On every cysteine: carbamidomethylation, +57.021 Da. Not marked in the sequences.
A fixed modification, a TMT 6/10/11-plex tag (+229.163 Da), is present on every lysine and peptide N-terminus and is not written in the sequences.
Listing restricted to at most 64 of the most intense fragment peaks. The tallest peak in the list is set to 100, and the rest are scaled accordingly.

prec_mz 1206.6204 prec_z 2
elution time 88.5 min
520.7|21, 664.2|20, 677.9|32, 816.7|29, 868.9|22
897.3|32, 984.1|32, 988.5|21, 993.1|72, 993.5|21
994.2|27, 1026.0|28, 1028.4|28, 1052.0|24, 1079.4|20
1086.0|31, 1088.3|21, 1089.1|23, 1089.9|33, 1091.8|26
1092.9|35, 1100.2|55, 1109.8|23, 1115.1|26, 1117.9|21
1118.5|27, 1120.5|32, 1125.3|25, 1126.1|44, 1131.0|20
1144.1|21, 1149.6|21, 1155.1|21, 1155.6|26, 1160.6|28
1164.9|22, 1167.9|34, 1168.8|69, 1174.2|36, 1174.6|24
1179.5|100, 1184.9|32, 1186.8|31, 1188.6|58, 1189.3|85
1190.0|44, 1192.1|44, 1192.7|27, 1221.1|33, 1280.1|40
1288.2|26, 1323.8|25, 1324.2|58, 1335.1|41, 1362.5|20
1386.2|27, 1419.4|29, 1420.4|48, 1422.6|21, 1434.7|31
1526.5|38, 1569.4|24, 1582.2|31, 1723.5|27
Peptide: unassigned
Precursor neutral mass: 2411.226 Da

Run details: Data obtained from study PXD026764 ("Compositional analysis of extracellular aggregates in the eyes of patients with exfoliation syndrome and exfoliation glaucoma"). Sample: Homo sapiens. Sample details: material: lens capsule; fraction: 21% acetonitrile elution step. Protein digestion was performed with trypsin. Mass spectrometer: Orbitrap Fusion. Fragmentation method: CID. Fragment tolerance: 0.5 m/z.